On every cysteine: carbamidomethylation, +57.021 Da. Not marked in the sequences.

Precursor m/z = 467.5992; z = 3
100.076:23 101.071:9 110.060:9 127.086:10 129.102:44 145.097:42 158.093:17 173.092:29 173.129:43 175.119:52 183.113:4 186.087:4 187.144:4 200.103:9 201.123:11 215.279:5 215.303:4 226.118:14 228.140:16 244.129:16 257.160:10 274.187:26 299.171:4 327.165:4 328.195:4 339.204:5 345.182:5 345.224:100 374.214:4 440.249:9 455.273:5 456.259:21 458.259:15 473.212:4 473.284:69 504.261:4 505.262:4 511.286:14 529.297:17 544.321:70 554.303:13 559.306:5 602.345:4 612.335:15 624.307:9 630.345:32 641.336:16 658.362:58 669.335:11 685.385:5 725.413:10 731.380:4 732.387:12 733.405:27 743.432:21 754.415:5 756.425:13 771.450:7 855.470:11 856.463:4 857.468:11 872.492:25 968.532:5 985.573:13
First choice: ATDKLTLNAQAVR [99%]
Elemental formula: C59H105N19O20
Calculated mass: 1399.7783 Da
Explained intensity: 69%
Backbone bonds with an ion: 10 of 12
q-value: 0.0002
Neutral mass: 1399.776 Da
Order not fixed by the main ion series: A1-T2, D3-K4
Fragment assignments:
100.076 23 unassigned
101.071 9 Imm-Q
110.060 9 unassigned
127.086 10 unassigned
129.102 44 unassigned
145.097 42 a2
158.093 17 y1-NH3
173.092 29 b2
173.129 43 unassigned
175.119 52 y1
183.113 4 unassigned
186.087 4 internal NA
187.144 4 unassigned
200.103 9 internal AQ
201.123 11 unassigned
215.279 5 unassigned
215.303 4 unassigned
226.118 14 unassigned
228.140 16 unassigned
244.129 16 internal DK
257.160 10 y2-NH3
274.187 26 y2
299.171 4 internal LNA
327.165 4 unassigned
328.195 4 y3-NH3
339.204 5 unassigned
345.182 5 unassigned
345.224 100 y3
374.214 4 unassigned
440.249 9 unassigned
455.273 5 y4-H2O
456.259 21 y4-NH3
458.259 15 internal TDKL
473.212 4 unassigned
473.284 69 y4
504.261 4 unassigned
505.262 4 unassigned
511.286 14 b5-H2O
529.297 17 b5
544.321 70 y5
554.303 13 unassigned
559.306 5 unassigned
602.345 4 unassigned
612.335 15 b6-H2O
624.307 9 unassigned
630.345 32 b6
641.336 16 y6-NH3
658.362 58 y6
669.335 11 unassigned
685.385 5 unassigned
725.413 10 b7-H2O
731.380 4 unassigned
732.387 12 unassigned
733.405 27 unassigned
743.432 21 b7
754.415 5 y7-NH3
756.425 13 unassigned
771.450 7 y7
855.470 11 y8-NH3
856.463 4 unassigned
857.468 11 b8
872.492 25 y8
968.532 5 unassigned
985.573 13 y9

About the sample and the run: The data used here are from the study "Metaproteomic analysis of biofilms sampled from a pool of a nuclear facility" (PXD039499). Protein digestion was performed with trypsin. Tandem mass spectra were obtained on Q Exactive HF.